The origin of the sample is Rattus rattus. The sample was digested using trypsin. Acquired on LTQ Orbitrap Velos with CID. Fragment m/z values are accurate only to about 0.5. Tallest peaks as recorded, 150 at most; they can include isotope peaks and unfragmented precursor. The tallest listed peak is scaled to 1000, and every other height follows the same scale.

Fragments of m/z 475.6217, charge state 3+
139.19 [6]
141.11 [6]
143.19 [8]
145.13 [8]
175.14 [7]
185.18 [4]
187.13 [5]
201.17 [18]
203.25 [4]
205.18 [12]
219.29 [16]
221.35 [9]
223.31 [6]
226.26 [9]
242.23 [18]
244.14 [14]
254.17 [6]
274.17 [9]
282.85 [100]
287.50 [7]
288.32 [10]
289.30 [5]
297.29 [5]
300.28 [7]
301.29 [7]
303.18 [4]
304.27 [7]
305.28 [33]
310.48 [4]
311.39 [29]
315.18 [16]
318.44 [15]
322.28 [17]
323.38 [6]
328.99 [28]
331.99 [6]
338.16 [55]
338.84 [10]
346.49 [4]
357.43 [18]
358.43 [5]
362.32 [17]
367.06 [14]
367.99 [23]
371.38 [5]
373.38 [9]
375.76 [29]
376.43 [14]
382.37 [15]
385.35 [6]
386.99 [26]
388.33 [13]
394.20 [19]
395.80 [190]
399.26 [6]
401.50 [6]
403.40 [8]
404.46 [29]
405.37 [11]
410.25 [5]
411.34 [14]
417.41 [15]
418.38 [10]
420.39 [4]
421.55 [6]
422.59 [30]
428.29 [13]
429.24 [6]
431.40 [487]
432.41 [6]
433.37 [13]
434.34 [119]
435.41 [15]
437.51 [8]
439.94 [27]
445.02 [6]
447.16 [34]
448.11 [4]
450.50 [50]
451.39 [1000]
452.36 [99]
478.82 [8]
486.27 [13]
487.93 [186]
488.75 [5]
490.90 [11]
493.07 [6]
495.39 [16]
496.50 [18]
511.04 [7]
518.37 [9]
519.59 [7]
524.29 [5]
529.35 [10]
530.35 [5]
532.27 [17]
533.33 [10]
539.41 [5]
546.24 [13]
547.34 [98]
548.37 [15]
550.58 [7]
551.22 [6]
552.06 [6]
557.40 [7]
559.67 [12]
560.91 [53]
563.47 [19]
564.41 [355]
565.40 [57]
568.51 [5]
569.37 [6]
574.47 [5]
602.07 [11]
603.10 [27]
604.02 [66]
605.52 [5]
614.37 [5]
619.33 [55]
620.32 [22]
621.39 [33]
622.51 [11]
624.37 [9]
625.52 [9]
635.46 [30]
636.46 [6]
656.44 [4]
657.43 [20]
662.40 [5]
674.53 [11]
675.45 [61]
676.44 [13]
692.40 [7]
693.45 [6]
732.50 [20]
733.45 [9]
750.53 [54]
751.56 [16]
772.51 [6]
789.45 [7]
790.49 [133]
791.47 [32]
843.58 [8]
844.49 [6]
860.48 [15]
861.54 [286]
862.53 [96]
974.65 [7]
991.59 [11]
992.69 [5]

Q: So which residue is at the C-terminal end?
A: Lysine, written K.

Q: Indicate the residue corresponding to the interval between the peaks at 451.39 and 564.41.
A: Spacing 113.02 -> leucine or isoleucine (L/I), residue mass 113.08.

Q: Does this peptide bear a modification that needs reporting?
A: Yes. Modification entry: an iTRAQ 8-plex tag on the N-terminus and an iTRAQ 8-plex tag on K7.

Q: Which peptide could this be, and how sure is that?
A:
  [iTRAQ8plex]-ELQDALK[iTRAQ8plex] (confident)

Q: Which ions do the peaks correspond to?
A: 282.85 [y2++], 375.76 [y4++], 395.80 [b4++], 431.40 [b5++], 434.34 [b1], 435.41 [b1 isotope], 439.94 [y5++], 451.39 [y1], 452.36 [y1 isotope], 547.34 [b2], 548.37 [b2 isotope], 564.41 [y2], 565.40 [y2 isotope], 635.46 [y3], 636.46 [y3 isotope], 657.43 [b3-H2O], 675.45 [b3], 676.44 [b3 isotope], 750.53 [y4], 751.56 [y4 isotope], 790.49 [b4], 791.47 [b4 isotope], 861.54 [b5], 862.53 [b5 isotope]

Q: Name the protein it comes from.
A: FAST kinase domain-containing protein 4 (Tbrg4, Q5M9G9, Rattus norvegicus), residues 493 to 499.